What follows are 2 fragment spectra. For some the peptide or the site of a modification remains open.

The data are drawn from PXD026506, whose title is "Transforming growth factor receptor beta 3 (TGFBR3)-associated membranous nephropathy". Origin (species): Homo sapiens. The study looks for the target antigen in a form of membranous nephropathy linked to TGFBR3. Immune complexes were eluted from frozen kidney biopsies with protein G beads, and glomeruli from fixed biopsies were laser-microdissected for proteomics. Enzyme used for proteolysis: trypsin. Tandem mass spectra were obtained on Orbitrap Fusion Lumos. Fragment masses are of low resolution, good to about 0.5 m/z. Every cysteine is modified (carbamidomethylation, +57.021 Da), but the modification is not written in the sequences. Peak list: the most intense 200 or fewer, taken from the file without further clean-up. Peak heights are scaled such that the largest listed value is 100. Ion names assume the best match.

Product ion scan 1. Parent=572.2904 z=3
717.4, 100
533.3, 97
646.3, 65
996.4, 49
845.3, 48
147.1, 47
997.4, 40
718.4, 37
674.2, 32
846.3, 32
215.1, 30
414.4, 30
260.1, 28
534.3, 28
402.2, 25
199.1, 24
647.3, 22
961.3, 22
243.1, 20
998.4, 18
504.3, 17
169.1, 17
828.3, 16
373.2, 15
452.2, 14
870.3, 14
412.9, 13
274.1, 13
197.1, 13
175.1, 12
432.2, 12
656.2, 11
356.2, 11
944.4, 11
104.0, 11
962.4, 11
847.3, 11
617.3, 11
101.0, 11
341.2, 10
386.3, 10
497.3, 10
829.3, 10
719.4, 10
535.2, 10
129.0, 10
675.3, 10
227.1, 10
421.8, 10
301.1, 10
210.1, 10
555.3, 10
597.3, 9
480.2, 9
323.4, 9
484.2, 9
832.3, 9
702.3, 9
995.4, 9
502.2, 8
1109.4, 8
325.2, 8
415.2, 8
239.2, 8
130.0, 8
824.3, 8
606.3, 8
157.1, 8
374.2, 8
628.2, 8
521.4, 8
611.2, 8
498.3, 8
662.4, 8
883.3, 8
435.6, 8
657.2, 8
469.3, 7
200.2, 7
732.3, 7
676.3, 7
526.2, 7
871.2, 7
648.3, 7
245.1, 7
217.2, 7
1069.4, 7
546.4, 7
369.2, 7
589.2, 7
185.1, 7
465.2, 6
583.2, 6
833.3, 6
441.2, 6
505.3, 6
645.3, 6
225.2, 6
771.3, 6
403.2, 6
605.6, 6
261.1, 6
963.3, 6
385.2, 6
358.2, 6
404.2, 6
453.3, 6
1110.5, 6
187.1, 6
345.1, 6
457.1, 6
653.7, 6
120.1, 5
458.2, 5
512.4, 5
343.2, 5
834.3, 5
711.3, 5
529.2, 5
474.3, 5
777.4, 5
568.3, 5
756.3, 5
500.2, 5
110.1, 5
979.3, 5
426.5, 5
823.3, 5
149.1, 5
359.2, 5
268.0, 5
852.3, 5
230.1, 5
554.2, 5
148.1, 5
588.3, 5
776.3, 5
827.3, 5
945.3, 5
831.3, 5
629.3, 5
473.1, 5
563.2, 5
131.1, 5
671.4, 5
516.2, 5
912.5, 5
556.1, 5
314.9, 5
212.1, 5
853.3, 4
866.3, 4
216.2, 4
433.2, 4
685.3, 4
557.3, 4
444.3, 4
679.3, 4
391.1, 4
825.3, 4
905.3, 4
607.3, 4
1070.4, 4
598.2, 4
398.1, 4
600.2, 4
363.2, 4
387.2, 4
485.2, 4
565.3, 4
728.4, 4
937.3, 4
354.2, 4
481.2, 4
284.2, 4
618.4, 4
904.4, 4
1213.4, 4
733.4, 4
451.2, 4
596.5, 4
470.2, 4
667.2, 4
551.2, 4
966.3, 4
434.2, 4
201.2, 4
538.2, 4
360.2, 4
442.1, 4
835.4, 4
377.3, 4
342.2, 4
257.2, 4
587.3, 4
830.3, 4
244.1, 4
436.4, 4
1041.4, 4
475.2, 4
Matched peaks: {"104.0": "immonium M", "175.1": "y1", "215.1": "a2", "243.1": "b2", "274.1": "y2", "356.2": "b3-H2O", "386.3": "b7++", "402.2": "y3", "403.2": "y3 M+1", "484.2": "b4-H2O", "502.2": "b4", "533.3": "y4", "534.3": "y4 M+1", "617.3": "b5", "618.4": "b5 M+1", "646.3": "y5", "647.3": "y5 M+1", "656.2": "b6-H2O", "674.2": "b6", "675.3": "b6 M+1", "717.4": "y6", "718.4": "y6 M+1", "771.3": "b7", "845.3": "y7", "846.3": "y7 M+1", "870.3": "b8", "871.2": "b8 M+1", "944.4": "y8", "945.3": "y8 M+1", "1069.4": "b10", "1070.4": "b10 M+1"}
Leading candidate: EIMQN[Deamidated]GPVQAIMQVR
Conf.: 0.98
Could also be: none found

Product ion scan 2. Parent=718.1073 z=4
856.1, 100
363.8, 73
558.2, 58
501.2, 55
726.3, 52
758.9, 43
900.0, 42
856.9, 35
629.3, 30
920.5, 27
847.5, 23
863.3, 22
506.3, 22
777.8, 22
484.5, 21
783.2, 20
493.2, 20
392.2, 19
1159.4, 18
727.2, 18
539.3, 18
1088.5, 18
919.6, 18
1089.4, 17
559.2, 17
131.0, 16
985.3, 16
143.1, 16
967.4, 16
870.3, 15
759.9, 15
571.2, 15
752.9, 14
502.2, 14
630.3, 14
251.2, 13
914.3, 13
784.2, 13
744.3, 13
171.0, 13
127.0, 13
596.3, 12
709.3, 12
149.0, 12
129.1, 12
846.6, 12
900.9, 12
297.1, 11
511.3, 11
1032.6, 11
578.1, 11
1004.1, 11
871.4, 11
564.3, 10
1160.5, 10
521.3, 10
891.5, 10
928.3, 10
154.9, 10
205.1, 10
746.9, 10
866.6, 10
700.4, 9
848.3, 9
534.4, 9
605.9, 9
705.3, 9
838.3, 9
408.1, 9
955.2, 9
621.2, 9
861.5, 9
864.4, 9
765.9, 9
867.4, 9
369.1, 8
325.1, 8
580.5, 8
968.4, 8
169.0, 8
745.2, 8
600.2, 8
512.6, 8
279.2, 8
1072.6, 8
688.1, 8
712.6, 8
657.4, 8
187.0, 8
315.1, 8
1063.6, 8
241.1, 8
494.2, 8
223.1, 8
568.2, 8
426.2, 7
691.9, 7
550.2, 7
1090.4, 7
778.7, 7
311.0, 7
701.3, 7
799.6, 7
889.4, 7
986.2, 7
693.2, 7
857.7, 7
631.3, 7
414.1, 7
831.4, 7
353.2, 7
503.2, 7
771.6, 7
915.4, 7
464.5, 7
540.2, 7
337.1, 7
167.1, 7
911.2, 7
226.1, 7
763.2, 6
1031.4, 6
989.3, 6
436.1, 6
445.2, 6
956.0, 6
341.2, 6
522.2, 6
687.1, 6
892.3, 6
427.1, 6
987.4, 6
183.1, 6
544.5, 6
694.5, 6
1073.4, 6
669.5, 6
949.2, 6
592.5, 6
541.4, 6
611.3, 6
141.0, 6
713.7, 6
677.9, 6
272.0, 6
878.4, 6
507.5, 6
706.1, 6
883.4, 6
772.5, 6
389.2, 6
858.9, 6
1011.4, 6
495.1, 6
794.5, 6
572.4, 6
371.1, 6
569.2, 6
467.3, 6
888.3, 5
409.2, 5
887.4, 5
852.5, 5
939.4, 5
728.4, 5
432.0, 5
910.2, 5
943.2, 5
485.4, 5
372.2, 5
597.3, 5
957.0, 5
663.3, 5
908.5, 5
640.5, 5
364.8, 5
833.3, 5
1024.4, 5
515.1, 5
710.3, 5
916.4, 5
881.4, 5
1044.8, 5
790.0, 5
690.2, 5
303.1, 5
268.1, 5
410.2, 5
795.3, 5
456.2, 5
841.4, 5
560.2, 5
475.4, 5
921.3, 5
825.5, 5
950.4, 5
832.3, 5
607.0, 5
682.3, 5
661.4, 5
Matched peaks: {"143.1": "a2", "171.0": "b2", "251.2": "y5++", "272.0": "b3", "303.1": "y3", "363.8": "y8++", "408.1": "b5-H2O", "426.2": "b5", "501.2": "y5", "502.2": "y5 M+1", "511.3": "a6", "521.3": "b6-H2O", "539.3": "b6", "558.2": "y6", "559.2": "y6 M+1", "596.3": "b7", "597.3": "b7 M+1", "629.3": "y7", "630.3": "y7 M+1", "693.2": "b8", "726.3": "y8", "727.2": "y8 M+1", "758.9": "y26+++", "777.8": "b18-H2O++ or y27+++", "783.2": "y9", "784.2": "y9 M+1", "856.1": "y19++", "863.3": "b10", "864.4": "b10 M+1", "870.3": "y10", "871.4": "y10 M+1", "891.5": "y20++", "967.4": "y11", "968.4": "y11 M+1", "1004.1": "y23++", "1024.4": "y12", "1032.6": "y24++", "1088.5": "b13", "1159.4": "b14", "1160.5": "b14 M+1"}
Leading candidate: GLTGPIGPP[Oxidation]GPAGAP[Oxidation]GDKGESGPSGPAGPTGAR
Conf.: 0.65
Could also be: GLTGPIGPP[Oxidation]GPAGAPGDKGESGP[Oxidation]SGPAGPTGAR [0.05]